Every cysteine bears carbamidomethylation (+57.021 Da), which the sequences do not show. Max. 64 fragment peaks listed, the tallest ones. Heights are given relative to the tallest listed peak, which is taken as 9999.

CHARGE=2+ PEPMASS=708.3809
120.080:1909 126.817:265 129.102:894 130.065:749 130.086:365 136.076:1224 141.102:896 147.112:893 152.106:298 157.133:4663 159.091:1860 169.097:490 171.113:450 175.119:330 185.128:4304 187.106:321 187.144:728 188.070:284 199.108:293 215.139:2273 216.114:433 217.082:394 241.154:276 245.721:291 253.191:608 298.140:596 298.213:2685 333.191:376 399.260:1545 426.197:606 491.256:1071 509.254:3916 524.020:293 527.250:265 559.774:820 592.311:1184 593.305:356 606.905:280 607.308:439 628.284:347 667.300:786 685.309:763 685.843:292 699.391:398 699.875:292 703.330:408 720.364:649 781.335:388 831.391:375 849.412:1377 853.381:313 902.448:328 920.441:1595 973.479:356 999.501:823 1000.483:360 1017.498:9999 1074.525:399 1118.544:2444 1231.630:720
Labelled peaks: [(147.112, "y1"), (333.191, "y2"), (491.256, "y4"), (592.311, "y5"), (720.364, "y6"), (849.412, "y7"), (920.441, "y8"), (1017.498, "y9"), (509.254, "y9++"), (1118.544, "y10"), (559.774, "y10++"), (1231.630, "y11"), (185.128, "b2"), (298.213, "b3"), (399.260, "b4"), (129.102, "y1-H2O"), (130.086, "y1-NH3"), (703.330, "y6-NH3"), (831.391, "y7-H2O"), (1000.483, "y9-NH3"), (607.308, "y11-H2O++"), (157.133, "a2"), (699.875, "precursor-NH3++"), (141.102, "PA-CO internal"), (169.097, "PA internal"), (171.113, "TP-CO internal"), (187.144, "LT-CO internal"), (199.108, "TP internal"), (215.139, "LT internal"), (298.140, "PAE internal"), (426.197, "PAEQ internal"), (159.091, "immonium W")]
Rank 1: ALLTPAEQTGTWK 99%
Molecular formula: C64H102N16O20
Error: +1.1 ppm
Backbone bonds with an ion: 10 of 12
Species: Homo sapiens
Cleavage: one end was not made by the enzyme
Order not fixed by the main ion series: A1-L2, G10-T11

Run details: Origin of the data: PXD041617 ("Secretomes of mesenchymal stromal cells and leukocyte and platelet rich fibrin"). The biological material was derived from Homo sapiens. Conditions of this sample: material: L-PRF conditioned medium; extract: conditioned medium, 3 kDa ultrafiltration. Peptides were generated by digestion with trypsin. Instrument: LTQ Orbitrap Elite; fragmentation: HCD.